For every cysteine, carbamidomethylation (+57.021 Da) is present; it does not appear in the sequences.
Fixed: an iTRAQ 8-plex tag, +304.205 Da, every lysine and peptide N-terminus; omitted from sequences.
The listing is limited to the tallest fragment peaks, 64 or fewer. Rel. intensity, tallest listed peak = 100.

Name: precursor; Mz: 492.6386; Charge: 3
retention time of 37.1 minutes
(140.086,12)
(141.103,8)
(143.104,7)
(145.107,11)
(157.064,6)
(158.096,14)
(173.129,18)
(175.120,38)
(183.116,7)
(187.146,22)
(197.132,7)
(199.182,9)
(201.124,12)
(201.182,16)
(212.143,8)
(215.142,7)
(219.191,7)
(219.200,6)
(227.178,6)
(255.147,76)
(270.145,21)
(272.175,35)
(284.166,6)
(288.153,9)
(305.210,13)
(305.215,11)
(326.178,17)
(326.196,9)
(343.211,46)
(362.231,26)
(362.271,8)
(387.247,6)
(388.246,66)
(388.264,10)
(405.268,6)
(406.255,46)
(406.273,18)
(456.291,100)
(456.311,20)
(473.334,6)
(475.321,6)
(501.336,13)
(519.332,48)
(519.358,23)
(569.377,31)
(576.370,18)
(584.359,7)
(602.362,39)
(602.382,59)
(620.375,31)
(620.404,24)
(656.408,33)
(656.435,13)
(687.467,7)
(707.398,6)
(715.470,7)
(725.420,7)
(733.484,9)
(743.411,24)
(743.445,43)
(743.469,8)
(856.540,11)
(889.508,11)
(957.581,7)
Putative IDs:
1) TITLSSLIAPR	medium, 65%
2) TLTLSSLIAPR	very low, 35%
Neutral mass: 1474.894 Da
Interpreted peaks for the leading candidate: 175.120: y(1)+, 272.175: y(2)+, 343.211: y(3)+, 456.291: y(4)+, 569.377: y(5)+, 656.408: y(6)+, 743.445: y(7)+, 856.540: y(8)+, 957.581: y(9)+, 406.255: b(1)+, 519.358: b(2)+, 620.404: b(3)+, 733.484: b(4)+, 158.096: y(1)-NH3+, 255.147: y(2)-NH3+, 326.178: y(3)-NH3+, 725.420: y(7)-H2O+, 501.336: b(2)-H2O+, 602.382: b(3)-H2O+, 715.470: b(4)-H2O+, 173.129: internal LS-CO, 183.116: internal LS-H2O, 187.146: internal IT-CO, 197.132: internal IT-H2O, 199.182: internal LI-CO, 201.124: internal LS, 215.142: internal IT, 227.178: internal LI, 305.215: tag ion

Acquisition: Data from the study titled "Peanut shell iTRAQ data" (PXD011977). The sample is from Arachis hypogaea. Experimental condition: run type: fraction series; material: shell; extract: high-pH reversed-phase peptide fraction; itraq channels: mixed treatment conditions. The protease used was trypsin. Acquired on TripleTOF 5600.